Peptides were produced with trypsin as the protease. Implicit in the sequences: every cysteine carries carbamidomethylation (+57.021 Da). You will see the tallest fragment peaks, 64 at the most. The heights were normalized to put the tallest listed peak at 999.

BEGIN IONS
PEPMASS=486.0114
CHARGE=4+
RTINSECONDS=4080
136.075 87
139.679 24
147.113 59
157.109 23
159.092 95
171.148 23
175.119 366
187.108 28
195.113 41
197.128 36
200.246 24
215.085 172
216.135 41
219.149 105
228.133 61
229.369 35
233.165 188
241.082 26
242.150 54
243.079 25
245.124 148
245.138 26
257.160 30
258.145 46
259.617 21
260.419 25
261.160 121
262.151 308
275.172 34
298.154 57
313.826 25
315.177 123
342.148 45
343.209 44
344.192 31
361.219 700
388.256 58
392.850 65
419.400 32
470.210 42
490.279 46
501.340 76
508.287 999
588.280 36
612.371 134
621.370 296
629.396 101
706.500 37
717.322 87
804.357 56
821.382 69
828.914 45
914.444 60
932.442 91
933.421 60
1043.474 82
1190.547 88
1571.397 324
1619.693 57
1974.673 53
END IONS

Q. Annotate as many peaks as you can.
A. y1 175.119, y2 262.151, y3 361.219, y4 508.287, y5 621.370, b2 315.177, b5 588.280, b6 717.322, b7 804.357, b8 932.442, y1-H2O 157.109, y2-NH3 245.124, y3-H2O 343.209, y3-NH3 344.192, y4-H2O 490.279, b2-NH3 298.154, b8-H2O 914.444, internal VS 187.108, internal SK 216.135, internal FI-CO 233.165, internal IQ 242.150, internal FI 261.160, W immonium 159.092

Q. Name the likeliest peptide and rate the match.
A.
1) KWGTDESKFIQIFVSR (prob. 99%)

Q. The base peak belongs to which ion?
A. The ion at m/z 508.287 is y4, corresponding to the last 4 residues (FVSR), charge 1+.